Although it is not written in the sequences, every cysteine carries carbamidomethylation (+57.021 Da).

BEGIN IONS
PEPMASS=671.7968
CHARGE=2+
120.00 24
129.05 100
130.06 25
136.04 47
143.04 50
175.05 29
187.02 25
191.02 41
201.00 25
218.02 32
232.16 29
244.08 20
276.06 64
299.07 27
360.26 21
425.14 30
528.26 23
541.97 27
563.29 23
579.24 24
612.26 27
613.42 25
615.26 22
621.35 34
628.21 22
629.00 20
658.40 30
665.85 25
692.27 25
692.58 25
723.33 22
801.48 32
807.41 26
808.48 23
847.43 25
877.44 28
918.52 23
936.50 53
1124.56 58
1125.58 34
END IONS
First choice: SMGMEDAFNKGR [99%]
PTMs: none
Chemical formula: C54H87N17O19S2
Monoisotopic mass: 1341.5806 Da
Share of listed intensity explained: 40%
Backbone bonds with an ion: 10 of 11
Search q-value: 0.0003
Source protein: Plasminogen activator inhibitor 2 (SERPINB2, P05120)
Residues: 326-337
Neutral mass: 1341.579 Da
Peaks accounted for: 175.05 y1 +R; 232.16 y2 +G; 360.26 y3 +K; 621.35 y5 +FN; 692.58 y6 +A; 807.41 y7 +D; 936.50 y8 +E; 1124.56 y10 +GM; 628.21 y11^2 +M; 276.06 b3 +SMG; 918.52 y8-H2O; 201.00 b2-H2O; 191.02 a2; 120.00 Imm-F; 1125.58 y10 M+1

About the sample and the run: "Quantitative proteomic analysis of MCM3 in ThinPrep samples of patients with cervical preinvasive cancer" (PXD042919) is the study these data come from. The sample comes from Homo sapiens. Experimental condition: material: cervical cytology cells (ThinPrep liquid-based sample); method: Orbitrap Fusion, DDA. Proteins were subjected to digestion with trypsin. Fragments were measured at unit resolution, so match them within 0.5 m/z.